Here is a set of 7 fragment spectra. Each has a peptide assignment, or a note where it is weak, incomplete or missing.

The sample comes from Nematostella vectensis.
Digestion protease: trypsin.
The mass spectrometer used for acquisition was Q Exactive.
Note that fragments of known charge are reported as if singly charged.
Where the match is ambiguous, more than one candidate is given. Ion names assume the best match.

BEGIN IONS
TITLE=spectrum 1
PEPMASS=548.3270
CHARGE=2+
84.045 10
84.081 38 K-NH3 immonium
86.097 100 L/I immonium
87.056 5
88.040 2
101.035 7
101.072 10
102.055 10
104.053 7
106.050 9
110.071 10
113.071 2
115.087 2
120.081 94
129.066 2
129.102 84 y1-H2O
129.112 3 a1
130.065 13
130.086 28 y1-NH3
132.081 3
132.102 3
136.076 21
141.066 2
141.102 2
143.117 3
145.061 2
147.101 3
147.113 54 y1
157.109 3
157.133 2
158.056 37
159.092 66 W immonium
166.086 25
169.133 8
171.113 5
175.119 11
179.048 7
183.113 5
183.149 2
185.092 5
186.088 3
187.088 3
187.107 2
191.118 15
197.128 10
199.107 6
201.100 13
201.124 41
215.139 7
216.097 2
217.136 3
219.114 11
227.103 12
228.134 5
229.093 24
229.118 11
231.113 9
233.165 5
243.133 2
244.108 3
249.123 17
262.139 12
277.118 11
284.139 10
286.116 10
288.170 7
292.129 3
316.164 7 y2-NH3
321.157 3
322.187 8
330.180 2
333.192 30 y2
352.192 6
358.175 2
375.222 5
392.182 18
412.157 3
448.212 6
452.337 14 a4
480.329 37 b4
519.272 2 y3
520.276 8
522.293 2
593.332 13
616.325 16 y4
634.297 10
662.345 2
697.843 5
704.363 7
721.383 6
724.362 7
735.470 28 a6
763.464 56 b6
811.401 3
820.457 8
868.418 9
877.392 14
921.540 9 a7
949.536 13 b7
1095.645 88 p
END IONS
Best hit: RLPIPWWK (fairly confident, 95%)

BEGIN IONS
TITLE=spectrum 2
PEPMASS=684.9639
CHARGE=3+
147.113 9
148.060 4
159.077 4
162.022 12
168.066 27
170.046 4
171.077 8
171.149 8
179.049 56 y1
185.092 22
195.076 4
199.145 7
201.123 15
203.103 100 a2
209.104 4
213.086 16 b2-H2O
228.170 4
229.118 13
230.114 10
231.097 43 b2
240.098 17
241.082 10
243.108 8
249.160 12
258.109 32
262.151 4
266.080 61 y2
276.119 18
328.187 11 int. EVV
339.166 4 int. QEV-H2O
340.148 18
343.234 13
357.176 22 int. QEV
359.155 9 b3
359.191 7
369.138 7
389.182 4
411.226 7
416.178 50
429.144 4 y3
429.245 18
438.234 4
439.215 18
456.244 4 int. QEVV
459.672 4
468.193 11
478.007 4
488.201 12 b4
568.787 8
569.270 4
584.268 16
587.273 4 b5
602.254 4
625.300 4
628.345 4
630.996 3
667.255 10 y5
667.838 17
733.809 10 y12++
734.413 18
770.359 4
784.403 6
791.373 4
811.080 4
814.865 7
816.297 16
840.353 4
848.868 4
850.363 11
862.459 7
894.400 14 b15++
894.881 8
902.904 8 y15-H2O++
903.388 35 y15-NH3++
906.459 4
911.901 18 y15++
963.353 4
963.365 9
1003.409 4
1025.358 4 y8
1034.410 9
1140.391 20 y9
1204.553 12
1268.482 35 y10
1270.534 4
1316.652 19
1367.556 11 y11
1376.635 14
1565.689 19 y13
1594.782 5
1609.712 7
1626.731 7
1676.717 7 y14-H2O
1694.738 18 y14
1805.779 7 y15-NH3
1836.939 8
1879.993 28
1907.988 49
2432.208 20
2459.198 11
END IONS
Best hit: TEQEVVVKDNEDHTYSC(cam) (confident, 99%)

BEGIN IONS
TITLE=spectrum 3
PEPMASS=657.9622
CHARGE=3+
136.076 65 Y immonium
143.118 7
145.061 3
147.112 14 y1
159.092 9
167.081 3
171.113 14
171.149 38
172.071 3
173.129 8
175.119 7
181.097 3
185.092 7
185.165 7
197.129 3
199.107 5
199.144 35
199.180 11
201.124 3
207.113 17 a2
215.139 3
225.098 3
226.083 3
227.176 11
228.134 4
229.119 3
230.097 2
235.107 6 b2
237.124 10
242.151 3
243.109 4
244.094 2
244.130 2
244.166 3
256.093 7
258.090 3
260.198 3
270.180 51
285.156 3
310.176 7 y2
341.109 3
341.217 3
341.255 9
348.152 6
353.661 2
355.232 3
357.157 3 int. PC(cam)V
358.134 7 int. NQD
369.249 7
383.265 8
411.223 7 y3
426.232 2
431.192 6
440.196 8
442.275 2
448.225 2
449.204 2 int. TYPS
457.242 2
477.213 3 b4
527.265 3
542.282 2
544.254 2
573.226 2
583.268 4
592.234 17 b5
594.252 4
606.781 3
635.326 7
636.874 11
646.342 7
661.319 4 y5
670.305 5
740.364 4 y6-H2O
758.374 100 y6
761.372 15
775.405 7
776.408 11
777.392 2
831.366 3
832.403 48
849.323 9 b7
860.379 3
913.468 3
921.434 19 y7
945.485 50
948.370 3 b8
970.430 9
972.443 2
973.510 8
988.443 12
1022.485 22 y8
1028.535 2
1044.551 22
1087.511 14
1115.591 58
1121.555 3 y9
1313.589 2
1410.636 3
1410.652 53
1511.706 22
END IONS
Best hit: AYNQDPC(cam)VTYPSYTYK as its M+2 isotope (confident, 99%)

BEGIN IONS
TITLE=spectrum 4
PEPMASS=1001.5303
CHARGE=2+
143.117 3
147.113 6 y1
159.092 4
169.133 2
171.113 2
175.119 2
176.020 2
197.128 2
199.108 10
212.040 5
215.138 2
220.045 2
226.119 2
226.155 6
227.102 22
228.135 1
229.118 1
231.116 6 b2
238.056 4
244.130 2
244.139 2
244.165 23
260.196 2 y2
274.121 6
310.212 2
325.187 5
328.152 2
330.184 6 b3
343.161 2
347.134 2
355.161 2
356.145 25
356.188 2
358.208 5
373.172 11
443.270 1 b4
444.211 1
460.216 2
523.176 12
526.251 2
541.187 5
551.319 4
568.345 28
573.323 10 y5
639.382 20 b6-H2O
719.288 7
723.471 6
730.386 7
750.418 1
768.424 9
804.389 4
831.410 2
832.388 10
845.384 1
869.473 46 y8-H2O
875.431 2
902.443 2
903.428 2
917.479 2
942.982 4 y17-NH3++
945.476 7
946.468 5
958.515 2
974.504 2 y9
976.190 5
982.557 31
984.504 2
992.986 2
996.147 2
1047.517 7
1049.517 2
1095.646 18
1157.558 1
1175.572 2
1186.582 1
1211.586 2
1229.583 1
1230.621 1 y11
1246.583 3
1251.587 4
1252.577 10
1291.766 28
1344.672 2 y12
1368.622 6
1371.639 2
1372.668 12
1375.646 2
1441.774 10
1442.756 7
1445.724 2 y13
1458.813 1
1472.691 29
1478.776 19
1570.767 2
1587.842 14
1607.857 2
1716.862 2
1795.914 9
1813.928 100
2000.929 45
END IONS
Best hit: VMVILTNQQSSNLPSELK as its M+1 isotope (doubtful, 35%); or VMVILTN(deam)QQSSNLPSELK (doubtful, 35%)
The extra dalton could be deamidation or an isotope peak.

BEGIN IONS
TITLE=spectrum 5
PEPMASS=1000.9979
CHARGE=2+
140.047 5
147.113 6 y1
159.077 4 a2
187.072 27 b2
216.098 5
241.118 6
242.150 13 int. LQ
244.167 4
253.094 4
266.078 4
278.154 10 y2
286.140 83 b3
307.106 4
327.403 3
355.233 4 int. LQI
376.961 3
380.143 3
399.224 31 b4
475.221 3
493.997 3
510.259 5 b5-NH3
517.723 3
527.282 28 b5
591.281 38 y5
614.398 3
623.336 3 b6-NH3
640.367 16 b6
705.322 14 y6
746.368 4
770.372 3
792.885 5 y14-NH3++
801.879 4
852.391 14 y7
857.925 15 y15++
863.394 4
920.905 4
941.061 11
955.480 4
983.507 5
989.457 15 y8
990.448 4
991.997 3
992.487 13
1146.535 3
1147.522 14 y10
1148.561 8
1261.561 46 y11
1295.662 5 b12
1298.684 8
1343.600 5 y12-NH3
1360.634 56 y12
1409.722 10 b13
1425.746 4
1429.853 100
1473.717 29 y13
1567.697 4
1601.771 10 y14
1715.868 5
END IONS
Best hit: DAVLQIVNSAHFNPSEMK as its M+1 isotope (confident, 99%)

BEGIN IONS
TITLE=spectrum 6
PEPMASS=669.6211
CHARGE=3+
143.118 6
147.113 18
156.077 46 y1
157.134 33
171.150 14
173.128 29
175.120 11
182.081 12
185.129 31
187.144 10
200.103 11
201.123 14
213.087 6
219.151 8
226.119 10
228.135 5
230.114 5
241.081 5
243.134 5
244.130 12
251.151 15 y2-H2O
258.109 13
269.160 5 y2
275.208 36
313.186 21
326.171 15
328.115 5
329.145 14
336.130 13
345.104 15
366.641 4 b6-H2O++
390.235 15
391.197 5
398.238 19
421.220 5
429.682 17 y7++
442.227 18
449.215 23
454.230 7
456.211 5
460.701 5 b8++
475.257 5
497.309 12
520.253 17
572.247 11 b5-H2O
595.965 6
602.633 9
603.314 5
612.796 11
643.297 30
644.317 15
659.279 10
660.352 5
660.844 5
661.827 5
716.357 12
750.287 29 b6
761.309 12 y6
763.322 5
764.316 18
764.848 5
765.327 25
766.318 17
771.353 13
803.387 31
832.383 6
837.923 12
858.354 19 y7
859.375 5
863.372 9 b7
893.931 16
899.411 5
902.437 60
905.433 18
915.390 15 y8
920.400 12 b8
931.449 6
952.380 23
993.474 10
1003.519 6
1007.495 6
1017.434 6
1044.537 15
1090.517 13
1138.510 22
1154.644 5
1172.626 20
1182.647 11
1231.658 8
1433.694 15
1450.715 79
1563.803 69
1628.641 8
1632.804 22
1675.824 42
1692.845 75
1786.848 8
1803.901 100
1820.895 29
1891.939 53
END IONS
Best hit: HTSYTC(cam)IGATGPC(cam)C(cam)ATLH (fairly confident, 90%)

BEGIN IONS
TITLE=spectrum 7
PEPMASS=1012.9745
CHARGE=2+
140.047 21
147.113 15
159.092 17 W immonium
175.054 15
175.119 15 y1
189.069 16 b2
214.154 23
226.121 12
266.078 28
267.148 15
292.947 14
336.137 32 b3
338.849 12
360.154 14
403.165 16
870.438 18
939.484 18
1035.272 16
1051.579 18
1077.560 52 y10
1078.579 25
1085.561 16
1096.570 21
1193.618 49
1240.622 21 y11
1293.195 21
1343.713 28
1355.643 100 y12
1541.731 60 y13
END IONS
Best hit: GMFFWDYGNAFLLEASR as its M+1 isotope (fairly confident, 90%)